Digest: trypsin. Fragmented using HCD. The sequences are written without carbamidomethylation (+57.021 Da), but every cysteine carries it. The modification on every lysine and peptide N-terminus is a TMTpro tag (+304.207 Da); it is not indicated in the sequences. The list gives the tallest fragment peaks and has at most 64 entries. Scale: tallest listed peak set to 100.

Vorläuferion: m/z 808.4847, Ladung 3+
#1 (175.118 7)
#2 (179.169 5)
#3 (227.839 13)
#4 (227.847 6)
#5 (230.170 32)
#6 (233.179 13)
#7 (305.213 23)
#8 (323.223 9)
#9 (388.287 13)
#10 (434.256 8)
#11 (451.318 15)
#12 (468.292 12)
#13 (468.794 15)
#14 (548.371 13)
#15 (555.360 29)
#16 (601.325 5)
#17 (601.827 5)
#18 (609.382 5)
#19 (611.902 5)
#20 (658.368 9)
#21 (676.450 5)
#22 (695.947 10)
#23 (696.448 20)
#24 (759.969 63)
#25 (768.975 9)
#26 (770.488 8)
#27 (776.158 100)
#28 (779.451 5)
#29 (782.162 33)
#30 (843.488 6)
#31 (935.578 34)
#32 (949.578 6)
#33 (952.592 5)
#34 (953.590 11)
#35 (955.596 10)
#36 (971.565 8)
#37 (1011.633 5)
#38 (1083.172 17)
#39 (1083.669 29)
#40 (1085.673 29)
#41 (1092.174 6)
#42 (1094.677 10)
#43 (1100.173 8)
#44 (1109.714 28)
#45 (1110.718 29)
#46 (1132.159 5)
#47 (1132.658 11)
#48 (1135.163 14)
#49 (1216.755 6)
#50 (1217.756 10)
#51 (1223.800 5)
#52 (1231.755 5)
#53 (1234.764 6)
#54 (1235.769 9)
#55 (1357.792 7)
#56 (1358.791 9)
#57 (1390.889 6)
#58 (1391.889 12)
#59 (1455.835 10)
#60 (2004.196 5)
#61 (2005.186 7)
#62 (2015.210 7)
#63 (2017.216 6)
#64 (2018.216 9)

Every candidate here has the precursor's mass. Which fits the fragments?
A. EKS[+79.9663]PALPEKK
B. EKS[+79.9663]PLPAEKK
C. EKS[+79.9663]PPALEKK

Chosen: A (EKS[+79.9663]PALPEKK). Compare the matched b and y ions: 9 for A, 5 for B and 5 for C.

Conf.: near certain, 99%
Annotated peaks:
m/z 305.213: tag ion
m/z 434.256: b1
m/z 451.318: y1
m/z 468.292: b3-98(2+)
m/z 555.360: y4(2+)
m/z 601.325: b5(2+)
m/z 601.827: b5(2+) M+1
m/z 611.902: y5(2+)
m/z 695.947: y7(2+)
m/z 779.451: y8(2+)
m/z 935.578: b3-98
m/z 1109.714: y4
m/z 1110.718: y4 M+1
m/z 1216.755: b6-98
m/z 1390.889: y7